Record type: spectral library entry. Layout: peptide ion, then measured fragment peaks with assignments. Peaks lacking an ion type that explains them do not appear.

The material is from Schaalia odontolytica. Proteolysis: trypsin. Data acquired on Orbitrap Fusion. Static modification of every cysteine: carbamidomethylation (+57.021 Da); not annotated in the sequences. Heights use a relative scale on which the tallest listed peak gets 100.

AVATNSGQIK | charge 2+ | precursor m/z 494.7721
818.436|100 [y8]
747.399|35 [y7]
143.118|32 [a2]
646.351|25 [y6]
171.113|18 [b2]
800.425|17 [y8-H2O]
532.308|11 [y5]
801.417|10 [y8-NH3]
445.277|5 [y4]
629.329|4 [y6-NH3]
147.113|4 [y1]
729.389|3 [y7-H2O]
242.150|3 [b3]
899.495|3 [y9-H2O]
173.092|2 [internal-AT]
387.161|2 [internal-NSGQ]
129.102|2 [y1-H2O]
Reliability: probable, 90%

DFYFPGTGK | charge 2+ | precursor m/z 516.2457
459.256|100 [y5]
235.107|65 [a2]
769.388|46 [y7]
606.324|42 [y6]
136.076|28 [Y immonium]
263.102|19 [b2]
441.248|16 [y5-H2O]
120.081|12 [F immonium]
283.143|10 [internal-FY-CO]
187.107|10 [y2-NH3]
129.102|5 [y1-H2O]
362.203|5 [y4]
588.315|5 [y6-H2O]
147.112|4 [y1]
305.181|4 [y3]
204.134|3 [y2]
311.138|3 [internal-FY]
426.167|3 [b3]
159.076|3 [internal-GT]
Reliability: secure, 99%

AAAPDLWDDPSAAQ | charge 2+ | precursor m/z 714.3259
147.076|100 [y1]
742.303|50 [internal-PDLWDD]
130.050|46 [y1-NH3]
218.113|30 [y2]
627.279|28 [internal-PDLWD]
473.235|25 [y5]
326.170|20 [internal-PDL]
539.285|20 [b6]
1121.489|14 [b11-H2O]
1281.576|13 [b13]
201.087|12 [y2-NH3]
143.081|11 [b2]
214.118|10 [b3]
955.418|8 [b9]
327.168|8 [internal-PSAA]
284.125|7 [internal-APD]
725.357|7 [b7]
1139.510|7 [b11]
889.369|6 [y8]
397.207|5 [internal-APDL]
Reliability: secure, 99%

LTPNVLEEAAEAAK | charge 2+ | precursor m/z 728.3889
1241.635|100 [y12]
931.472|50 [y9]
818.388|33 [y8]
1030.540|23 [y10]
1144.584|18 [y11]
212.103|15 [internal-PN]
311.171|15 [internal-PNV]
689.345|12 [y7]
1224.607|7 [y12-NH3]
560.304|5 [y6]
187.144|4 [a2]
489.265|3 [y5]
424.255|3 [internal-PNVL]
129.102|3 [y1-H2O]
800.375|3 [y8-H2O]
215.139|3 [b2]
289.186|2 [y3]
671.844|2 [y13++]
418.229|2 [y4]
553.298|2 [internal-PNVLE]
682.342|2 [internal-PNVLEE]
525.301|2 [b5]
612.318|2 [y12-H2O++]
143.081|1 [internal-AA]
218.149|1 [y2]
1127.565|1 [y11-NH3]
214.118|1 [internal-NV]
147.113|1 [y1]
507.293|1 [b5-H2O]
Reliability: secure, 99%